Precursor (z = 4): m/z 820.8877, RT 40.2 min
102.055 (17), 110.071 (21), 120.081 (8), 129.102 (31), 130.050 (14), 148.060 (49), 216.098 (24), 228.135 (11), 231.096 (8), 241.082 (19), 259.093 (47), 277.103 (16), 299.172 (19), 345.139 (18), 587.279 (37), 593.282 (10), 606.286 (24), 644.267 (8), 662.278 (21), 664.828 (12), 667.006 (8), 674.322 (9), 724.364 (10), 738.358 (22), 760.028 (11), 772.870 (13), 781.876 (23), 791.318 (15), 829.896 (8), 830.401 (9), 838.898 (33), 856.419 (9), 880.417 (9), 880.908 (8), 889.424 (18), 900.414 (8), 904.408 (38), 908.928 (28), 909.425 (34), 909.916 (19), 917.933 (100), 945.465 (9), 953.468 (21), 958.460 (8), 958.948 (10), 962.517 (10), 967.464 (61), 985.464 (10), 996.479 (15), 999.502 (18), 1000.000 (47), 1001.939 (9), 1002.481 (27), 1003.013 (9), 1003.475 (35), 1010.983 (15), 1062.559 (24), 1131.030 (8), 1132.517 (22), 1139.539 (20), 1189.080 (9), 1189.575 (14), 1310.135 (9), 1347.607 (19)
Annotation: 148.060 -> y1, 277.103 -> y2, 662.278 -> y5, 791.318 -> y6, 904.408 -> y7, 1003.475 -> y8, 1132.517 -> y9, 1347.607 -> y11, 962.517 -> b8, 664.828 -> b12++, 738.358 -> b13++, 781.876 -> b14++, 838.898 -> b15++, 889.424 -> b16++, 593.282 -> b16+++, 917.933 -> b17++, 967.464 -> b18++, 1010.983 -> b19++, 674.322 -> b19+++, 1139.539 -> b21++, 760.028 -> b21+++, 1189.080 -> b22++, 1310.135 -> b24++, 130.050 -> y1-H2O, 259.093 -> y2-H2O, 644.267 -> y5-H2O, 985.464 -> y8-H2O, 772.870 -> b14-H2O++, 829.896 -> b15-H2O++, 880.417 -> b16-H2O++, 880.908 -> b16-NH3++, 908.928 -> b17-H2O++, 909.425 -> b17-NH3++, 958.460 -> b18-H2O++, 958.948 -> b18-NH3++, 1002.481 -> b19-NH3++, 1131.030 -> b21-NH3++, 216.098 -> internal-NT, 228.135 -> internal-NL, 231.096 -> internal-TE, 345.139 -> internal-SQE, 102.055 -> imm. E, 110.071 -> imm. H, 120.081 -> imm. F, 830.401 -> b15-H2O++ isotope, 1189.575 -> b22++ isotope
Match: KVTMQNLFHDGGFSNTGVSQEVIEHFTEE
Certainty: firm
Other possibilities: nothing close
Mods: none
Error: +2.3 ppm
Cleavages seen: 16 of 28
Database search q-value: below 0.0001
Taxon: Cellulophaga lytica
Order not shown by the fragments: K1-F8, H9-G12, H25-T27

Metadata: Organisms in this study: Cellulophaga lytica and Pseudosulfitobacter pseudonitzschiae. Recorded for this sample: material: cells from agar colonies; medium: RMAR agar (1.2% agar). The proteins underwent trypsin digestion. Measured on Orbitrap Exploris 480 (HCD).